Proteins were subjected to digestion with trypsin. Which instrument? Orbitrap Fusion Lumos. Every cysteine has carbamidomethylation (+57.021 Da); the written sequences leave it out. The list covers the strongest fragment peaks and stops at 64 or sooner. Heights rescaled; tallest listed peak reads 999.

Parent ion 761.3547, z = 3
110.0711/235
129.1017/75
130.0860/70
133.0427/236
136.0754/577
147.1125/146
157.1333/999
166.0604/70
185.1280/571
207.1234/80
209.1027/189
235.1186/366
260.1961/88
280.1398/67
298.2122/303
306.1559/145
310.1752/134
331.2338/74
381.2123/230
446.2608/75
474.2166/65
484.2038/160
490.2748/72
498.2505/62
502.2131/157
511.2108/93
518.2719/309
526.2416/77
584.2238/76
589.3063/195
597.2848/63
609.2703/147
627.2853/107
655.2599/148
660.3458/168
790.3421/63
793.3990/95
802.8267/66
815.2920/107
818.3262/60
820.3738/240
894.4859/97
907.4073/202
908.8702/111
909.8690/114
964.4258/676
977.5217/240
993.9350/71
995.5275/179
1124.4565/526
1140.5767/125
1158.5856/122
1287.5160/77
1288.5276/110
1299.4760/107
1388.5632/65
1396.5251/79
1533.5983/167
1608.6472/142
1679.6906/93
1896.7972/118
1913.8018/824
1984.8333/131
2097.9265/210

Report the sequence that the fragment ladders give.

Precursor record: m/z 761.3547 | charge 3+ | neutral mass 2281.042 Da.

Series: y; read from: C-terminus; start: water plus a proton (19.018):
y1 147.1125: +128.0947 = K
y2 310.1752: +163.0627 = Y
y3 381.2123: +71.0371 = A
y4 518.2719: +137.0596 = H
y5 589.3063: +71.0344 = A
y6 660.3458: +71.0395 = A
y7 820.3738: +160.0280 = C(+57.02)
y8 907.4073: +87.0335 = S
y9 964.4258: +57.0185 = G
y10 1124.4565: +160.0307 = C(+57.02)
y11 1287.5160: +163.0595 = Y
y12 1388.5632: +101.0472 = T
y14 1608.6472: +220.0840 = a mass that would fit G + Y
y15 1679.6906: +71.0434 = A
y17 1913.8018: +234.1112 = a mass that would fit A + Y, or F + S, or H + P
y18 1984.8333: +71.0315 = A
y19 2097.9265: +113.0932 = L/I
Remainder from the last y ion to MH+: 184.12 = a mass that would fit A + L/I

b-ion series, N-terminus onward, starting at 1.007 (a proton):
b2 185.1280: +184.1207 = a mass that would fit A + L/I
b3 298.2122: +113.0842 = L/I
b ion 894.4859: +596.2737 = a gap of unknown composition
b ion 995.5275: +101.0416 = T
b ion 1158.5856: +163.0581 = Y

Putting the steps together: <gap 184.1207>LA<gap 234.1112>A<gap 220.0840>TYCGSCAAHAYK. This is not a full sequence. Each L may be isoleucine.

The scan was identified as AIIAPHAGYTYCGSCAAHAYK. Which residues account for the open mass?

AI accounts for the 184.1207 gap (calc. 184.121).
PH accounts for the 234.1112 gap (calc. 234.112).
GY accounts for the 220.0840 gap (calc. 220.085).
Its calculated mass is 2281.041 Da, and the precursor gives 2281.042.

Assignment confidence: 99%
Peak annotations: 147.1125: y1 | 310.1752: y2 | 381.2123: y3 | 518.2719: y4 | 589.3063: y5 | 660.3458: y6 | 820.3738: y7 | 907.4073: y8 | 964.4258: y9 | 1124.4565: y10 | 1287.5160: y11 | 1388.5632: y12 | 1608.6472: y14 | 1679.6906: y15 | 908.8702: y16 2+ | 1913.8018: y17 | 1984.8333: y18 | 2097.9265: y19 | 185.1280: b2 | 298.2122: b3 | 894.4859: b9 | 995.5275: b10 | 1158.5856: b11 | 129.1017: y1-H2O | 130.0860: y1-NH3 | 977.5217: b10-H2O | 1140.5767: b11-H2O | 157.1333: a2 | 207.1234: PH-CO internal | 209.1027: HA internal | 235.1186: PH internal | 280.1398: AAH internal | 306.1559: APH internal | 526.2416: PHAGY internal | 627.2853: PHAGYT internal | 110.0711: H immonium | 133.0427: C(cam) immonium | 136.0754: Y immonium | 1288.5276: y11 iso1